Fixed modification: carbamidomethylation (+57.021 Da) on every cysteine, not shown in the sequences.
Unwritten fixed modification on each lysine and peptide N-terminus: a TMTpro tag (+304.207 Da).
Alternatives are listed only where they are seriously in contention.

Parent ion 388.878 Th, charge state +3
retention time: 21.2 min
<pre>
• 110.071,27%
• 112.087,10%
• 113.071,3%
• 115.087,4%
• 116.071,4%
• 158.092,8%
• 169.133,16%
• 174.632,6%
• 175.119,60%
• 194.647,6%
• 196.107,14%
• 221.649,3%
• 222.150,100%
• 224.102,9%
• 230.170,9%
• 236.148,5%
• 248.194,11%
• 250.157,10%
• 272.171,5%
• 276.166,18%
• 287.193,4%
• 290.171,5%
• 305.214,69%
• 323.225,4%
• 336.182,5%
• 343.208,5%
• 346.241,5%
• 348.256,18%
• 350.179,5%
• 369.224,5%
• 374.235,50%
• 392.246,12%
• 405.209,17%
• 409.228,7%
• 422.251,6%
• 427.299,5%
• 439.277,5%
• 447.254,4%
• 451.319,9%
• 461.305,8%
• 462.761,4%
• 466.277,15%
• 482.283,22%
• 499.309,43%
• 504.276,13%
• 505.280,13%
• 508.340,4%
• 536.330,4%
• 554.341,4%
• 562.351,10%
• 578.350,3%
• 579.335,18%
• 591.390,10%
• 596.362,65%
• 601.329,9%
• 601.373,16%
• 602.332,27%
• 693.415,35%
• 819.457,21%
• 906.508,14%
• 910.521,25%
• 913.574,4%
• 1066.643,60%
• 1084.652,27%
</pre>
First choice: S(ph)PPRPAR, probability 0.98
Modified residues: phosphorylation on S1; Molecular formula: C41[13C]7H83N14[15N]2O15P; Theoretical neutral mass: 1163.6137 Da; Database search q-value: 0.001; Observed mass: 1163.612 Da
Peaks accounted for: 112.087 immonium R-NH3, 158.092 y1-NH3, 175.119 y1, 250.157 y4++, 290.171 y5-NH3++, 305.214 whole tag, 343.208 y3, 422.251 int. PRPA, 482.283 y4-NH3, 499.309 y4, 579.335 y5-NH3, 596.362 y5, 693.415 y6

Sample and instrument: Sampled organism(s): Rattus norvegicus. Conditions of this sample: material: hippocampus; time: aged (70 weeks old at start); extract: phosphopeptide enrichment; tmt mix: ethanol gavage and water gavage rats; fraction: 4. Enzyme: trypsin. Mass spectrometer used: Q Exactive HF.